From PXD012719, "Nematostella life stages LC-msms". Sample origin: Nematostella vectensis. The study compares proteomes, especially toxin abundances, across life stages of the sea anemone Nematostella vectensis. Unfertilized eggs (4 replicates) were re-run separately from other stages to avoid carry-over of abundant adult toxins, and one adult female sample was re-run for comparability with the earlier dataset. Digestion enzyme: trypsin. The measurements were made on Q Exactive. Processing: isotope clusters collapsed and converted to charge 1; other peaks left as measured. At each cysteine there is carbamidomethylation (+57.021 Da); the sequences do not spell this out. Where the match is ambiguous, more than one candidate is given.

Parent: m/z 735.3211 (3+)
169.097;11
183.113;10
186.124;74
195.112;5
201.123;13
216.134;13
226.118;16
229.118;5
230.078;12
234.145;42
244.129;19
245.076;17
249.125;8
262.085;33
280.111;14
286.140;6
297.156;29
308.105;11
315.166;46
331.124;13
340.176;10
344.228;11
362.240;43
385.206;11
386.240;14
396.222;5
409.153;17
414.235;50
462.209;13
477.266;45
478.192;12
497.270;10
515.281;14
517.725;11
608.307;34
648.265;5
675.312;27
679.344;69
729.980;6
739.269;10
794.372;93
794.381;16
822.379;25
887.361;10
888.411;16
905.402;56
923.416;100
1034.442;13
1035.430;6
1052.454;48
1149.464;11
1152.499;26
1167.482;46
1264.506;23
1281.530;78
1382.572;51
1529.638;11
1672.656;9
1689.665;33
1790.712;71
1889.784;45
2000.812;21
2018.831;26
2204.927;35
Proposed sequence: GKEVTCFTNDEEDAMDKSK (prob. 99%)
Elemental formula: C89H142N24O37S2
Calculated mass: 2202.9409 Da
Intensity explained: 83%
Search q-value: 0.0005
Protein: Uncharacterized protein (NEMVEDRAFT_v1g223602, A7T811)
Residues: 71-89
Protein's organism: Nematostella vectensis
Annotated peaks: 169.097 = b2-NH3; 183.113 = internal VT-H2O; 186.124 = b2; 201.123 = internal VT; 216.134 = y2-H2O; 229.118 = internal EV; 230.078 = internal ND; 234.145 = y2; 244.129 = internal DK; 245.076 = internal DE; 249.125 = internal FT; 262.085 = internal TC; 280.111 = internal CF-CO; 297.156 = b3-H2O; 308.105 = internal CF; 315.166 = b3; 331.124 = internal TND; 340.176 = y6++; 344.228 = y3-H2O; 362.240 = y3; 386.240 = a4; 396.222 = b4-H2O; 409.153 = internal TCF; 414.235 = b4; 477.266 = y4; 478.192 = internal FTND; 497.270 = b5-H2O; 515.281 = b5; 517.725 = y9-H2O++; 608.307 = y5; 675.312 = b6; 679.344 = y6; 794.372 = y7; 794.381 = a7; 822.379 = b7; 1034.442 = y9-H2O; 1035.430 = y9-NH3; 1052.454 = y9; 1149.464 = y10-H2O; 1152.499 = b10; 1167.482 = y10; 1264.506 = b11-NH3; 1281.530 = b11; 1382.572 = y12; 1529.638 = y13; 1672.656 = y14-NH3; 1689.665 = y14; 1790.712 = y15; 1889.784 = y16; 2000.812 = y17-H2O; 2018.831 = y17